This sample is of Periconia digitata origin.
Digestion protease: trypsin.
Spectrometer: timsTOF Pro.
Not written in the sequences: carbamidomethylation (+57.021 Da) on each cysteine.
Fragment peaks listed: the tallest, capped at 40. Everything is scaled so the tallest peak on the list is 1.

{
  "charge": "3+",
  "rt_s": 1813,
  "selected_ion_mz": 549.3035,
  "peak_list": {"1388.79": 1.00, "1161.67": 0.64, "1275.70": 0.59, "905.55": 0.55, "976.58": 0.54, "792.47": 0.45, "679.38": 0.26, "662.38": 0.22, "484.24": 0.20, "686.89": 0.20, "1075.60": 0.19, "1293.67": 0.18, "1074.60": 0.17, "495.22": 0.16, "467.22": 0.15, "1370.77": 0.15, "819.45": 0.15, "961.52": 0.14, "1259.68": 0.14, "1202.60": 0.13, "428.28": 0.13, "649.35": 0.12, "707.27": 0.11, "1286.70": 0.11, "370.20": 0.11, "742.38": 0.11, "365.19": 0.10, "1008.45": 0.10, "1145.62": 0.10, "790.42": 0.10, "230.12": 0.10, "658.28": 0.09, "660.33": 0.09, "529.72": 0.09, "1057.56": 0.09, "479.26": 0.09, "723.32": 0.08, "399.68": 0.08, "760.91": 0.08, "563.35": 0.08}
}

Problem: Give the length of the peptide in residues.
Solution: Peptide length = 15 residues.

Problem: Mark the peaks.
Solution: 428.28 is y4, 679.38 is y6 +NH, 792.47 is y7 +I, 905.55 is y8 +L, 976.58 is y9 +A, 1161.67 is y11 +GQ, 1275.70 is y12 +N, 1388.79 is y13 +I, 230.12 is a2, 370.20 is internal GQAL

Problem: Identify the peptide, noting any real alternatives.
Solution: AWINGQALINHLPAK
ID confidence: 99%
Other contenders: nothing close

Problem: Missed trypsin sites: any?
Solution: Count: 0.

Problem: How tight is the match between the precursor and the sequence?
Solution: m/z (calc) = 549.3106; error = -12.9 ppm.

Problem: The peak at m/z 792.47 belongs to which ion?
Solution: At m/z 792.47 the ion is y7, which denotes the last 7 residues (INHLPAK), charge 1+.

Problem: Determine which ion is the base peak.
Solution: m/z 1388.79 = y13; the last 13 residues (INGQALINHLPAK), charge 1+.